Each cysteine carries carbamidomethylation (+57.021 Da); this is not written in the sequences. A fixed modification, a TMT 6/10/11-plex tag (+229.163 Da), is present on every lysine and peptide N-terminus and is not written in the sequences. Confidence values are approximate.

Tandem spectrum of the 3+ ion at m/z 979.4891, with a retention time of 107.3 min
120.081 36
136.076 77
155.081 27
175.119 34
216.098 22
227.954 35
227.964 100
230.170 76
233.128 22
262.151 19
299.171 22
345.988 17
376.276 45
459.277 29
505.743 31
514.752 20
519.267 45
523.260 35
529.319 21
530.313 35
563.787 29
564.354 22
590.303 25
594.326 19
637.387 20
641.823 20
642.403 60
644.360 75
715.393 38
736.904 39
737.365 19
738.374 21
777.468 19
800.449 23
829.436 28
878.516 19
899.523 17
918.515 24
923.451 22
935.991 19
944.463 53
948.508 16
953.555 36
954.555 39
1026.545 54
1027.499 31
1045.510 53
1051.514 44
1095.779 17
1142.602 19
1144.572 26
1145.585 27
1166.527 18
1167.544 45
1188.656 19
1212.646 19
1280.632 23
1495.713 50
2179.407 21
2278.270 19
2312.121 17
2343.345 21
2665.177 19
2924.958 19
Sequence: TQANANDTVQAVSQLDQWFASWAR
Match confidence: 0.99
Competing matches: none close
Modified residues: only the fixed ones
Molecular formula: C126[13C]4H195N36[15N]O41
Error: +1.3 ppm
Protein match: DNA polymerase delta subunit 2 (PolD2, Q9W088)
Location: 239-262
Organism: Drosophila melanogaster
Neutral mass: 2935.445 Da
Residues whose order the peaks leave open: T1-Q2, Q10-L15, S21-A23
Labelled peaks: 120.081 [imm. F], 175.119 [y1], 230.170 [tag ion], 299.171 [int VQA], 459.277 [b2], 519.267 [y4], 530.313 [b3], 590.303 [y5], 644.360 [b4], 715.393 [b5], 737.365 [y6], 829.436 [b6], 923.451 [y7], 944.463 [b7], 1027.499 [b8-H2O], 1045.510 [b8], 1051.514 [y8], 1144.572 [b9], 1145.585 [b9+i], 1166.527 [y9]

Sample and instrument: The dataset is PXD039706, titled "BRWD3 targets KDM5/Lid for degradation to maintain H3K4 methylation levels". Sample from Drosophila melanogaster. Conditions of this sample: material: embryos; time: 18-24 h after egg laying; extract: anti-HA immunoprecipitation; mixed conditions: BRWD3-HA IP and Oregon-R control IP, 3 replicates each. The protease used was trypsin. Which instrument and fragmentation? Orbitrap Fusion and HCD.